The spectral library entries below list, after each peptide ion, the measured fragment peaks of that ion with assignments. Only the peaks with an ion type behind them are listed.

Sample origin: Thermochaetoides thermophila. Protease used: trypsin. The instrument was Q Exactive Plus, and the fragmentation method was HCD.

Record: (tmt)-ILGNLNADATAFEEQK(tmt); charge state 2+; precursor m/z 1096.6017
120.080[4] imm F
230.170[100] tag ion
315.258[38] a1
343.253[61] b1
376.275[32] y1
428.342[4] a2
456.337[41] b2
504.333[35] y2
513.359[22] b3
599.406[8] a4
627.401[45] b4
633.375[28] y3
712.493[9] a5
740.485[24] b5
762.417[20] y4
826.533[4] a6
854.527[30] b6
897.570[4] a7
909.488[23] y5
925.566[16] b7
980.523[24] y6
1023.567[7] b8-NH3
1040.591[52] b8
1081.569[19] y7
1087.592[20] prec-H2O(2+)
1088.088[63] prec-NH3(2+)
1111.625[13] b9
1152.607[44] y8
1212.674[16] b10
1265.696[5] b11-H2O
1267.633[20] y9
1283.713[10] b11
1338.667[16] y10
1430.774[7] b12
1452.715[18] y11
1559.822[6] b13
1560.828[6] b13 M+1
1565.797[7] y12
1736.861[13] y14
1849.941[5] y15
Assignment confidence: high, 99%